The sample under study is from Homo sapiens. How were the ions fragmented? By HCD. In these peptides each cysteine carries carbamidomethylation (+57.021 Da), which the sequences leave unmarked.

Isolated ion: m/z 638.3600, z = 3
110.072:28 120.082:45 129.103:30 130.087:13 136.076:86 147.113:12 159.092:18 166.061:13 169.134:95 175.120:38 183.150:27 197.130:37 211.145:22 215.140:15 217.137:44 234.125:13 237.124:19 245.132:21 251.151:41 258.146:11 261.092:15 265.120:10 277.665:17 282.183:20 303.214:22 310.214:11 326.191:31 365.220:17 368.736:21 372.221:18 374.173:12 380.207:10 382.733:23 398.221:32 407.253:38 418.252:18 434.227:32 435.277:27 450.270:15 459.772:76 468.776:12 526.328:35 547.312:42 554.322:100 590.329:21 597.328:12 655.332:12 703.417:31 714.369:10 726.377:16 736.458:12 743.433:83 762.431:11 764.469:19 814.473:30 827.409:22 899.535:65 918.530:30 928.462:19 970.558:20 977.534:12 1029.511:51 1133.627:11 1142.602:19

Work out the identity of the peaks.
147.113 y1+
434.227 y4+
547.312 y5+
743.433 y7+
372.221 y7++
814.473 y8+
977.534 y9+
407.253 b3+
554.322 b4+
277.665 b4++
326.191 b5++
382.733 b6++
418.252 b7++
468.776 b8++
129.103 y1-H2O+
130.087 y1-NH3+
258.146 y2-H2O+
918.530 b8-H2O+
459.772 b8-H2O++
526.328 a4+
169.134 internal PV-CO
183.150 internal PL-CO
197.130 internal PV
211.145 internal PL
237.124 internal TY-CO
245.132 internal FP
251.151 internal IH
265.120 internal TY
282.183 internal PLA
310.214 internal PVI
398.221 internal IHF
597.328 internal PVISAE
110.072 imm(H)
120.082 imm(F)
136.076 imm(Y)

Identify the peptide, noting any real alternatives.
RIHFPLATYAPVISAEK - confident

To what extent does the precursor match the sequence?
From the calculated m/z, 638.3596, an error of +0.6 ppm follows.

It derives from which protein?
Tubulin alpha-1A chain (TUBA1A, Q71U36), residues 264 to 280 (not unique: other genes encoding it, 6).